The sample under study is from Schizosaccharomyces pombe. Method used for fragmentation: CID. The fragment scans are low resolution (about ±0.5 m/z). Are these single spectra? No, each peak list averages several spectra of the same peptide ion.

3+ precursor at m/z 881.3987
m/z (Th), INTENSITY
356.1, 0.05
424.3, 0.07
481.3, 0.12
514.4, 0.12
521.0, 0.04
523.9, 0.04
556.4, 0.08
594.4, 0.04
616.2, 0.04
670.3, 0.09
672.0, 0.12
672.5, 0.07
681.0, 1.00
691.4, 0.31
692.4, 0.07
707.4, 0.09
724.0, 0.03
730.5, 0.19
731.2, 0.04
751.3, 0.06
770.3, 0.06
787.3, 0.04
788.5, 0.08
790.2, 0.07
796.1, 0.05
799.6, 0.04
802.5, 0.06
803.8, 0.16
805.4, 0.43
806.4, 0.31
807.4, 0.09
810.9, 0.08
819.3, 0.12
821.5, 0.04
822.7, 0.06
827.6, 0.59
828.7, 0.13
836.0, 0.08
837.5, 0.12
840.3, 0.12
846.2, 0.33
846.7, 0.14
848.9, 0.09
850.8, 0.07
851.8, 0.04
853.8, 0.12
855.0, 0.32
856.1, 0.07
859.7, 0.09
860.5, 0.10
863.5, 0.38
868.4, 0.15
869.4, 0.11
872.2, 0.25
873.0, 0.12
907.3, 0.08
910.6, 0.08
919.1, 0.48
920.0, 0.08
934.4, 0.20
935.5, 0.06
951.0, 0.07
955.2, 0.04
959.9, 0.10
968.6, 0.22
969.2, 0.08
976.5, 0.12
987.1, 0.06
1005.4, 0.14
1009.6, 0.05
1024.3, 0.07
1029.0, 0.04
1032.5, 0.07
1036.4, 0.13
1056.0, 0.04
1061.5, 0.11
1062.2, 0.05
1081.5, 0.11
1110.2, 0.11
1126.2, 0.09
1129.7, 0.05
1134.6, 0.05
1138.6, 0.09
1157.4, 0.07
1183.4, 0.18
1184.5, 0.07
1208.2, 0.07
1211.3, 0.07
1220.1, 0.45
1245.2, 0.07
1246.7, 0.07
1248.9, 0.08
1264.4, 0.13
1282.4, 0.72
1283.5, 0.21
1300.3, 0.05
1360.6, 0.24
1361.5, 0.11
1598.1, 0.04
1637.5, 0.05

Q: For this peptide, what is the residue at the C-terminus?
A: K, that is, lysine.

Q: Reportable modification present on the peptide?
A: Yes; oxidation on M10.

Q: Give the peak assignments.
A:
424.3	y4
481.3	y5
594.4	y6
672.0	y13-H2O++
681.0	y13++
691.4	y7
692.4	y7 13C
730.5	y14++
803.8	y15++
805.4	y8
819.3	b14++
855.0	b15++
868.4	y16++
907.3	b8
919.1	y17++
934.4	y9
935.5	y9 13C
959.9	y18-NH3++ or y18-H2O++
968.6	y18++
976.5	b17++
1005.4	y10
1036.4	b9
1061.5	y20++
1081.5	b19++
1110.2	b20++
1126.2	y21++
1134.6	y11
1138.6	b21++
1183.4	b10
1184.5	b10 13C
1220.1	b22++
1264.4	b11-H2O
1282.4	b11
1283.5	b11 13C
1360.6	y13
1361.5	y13 13C
1637.5	b14

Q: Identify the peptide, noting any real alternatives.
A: EVYEGEVTEM(ox)VPEEAENPLGGYGK (0.99)

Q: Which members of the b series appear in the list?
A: b8, b9, b10, b11, b14, b15, b17, b19, b20, b21 and b22.

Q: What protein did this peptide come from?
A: RuvB-like helicase 1 (rvb1, Q9C0X6), residues 130 to 153.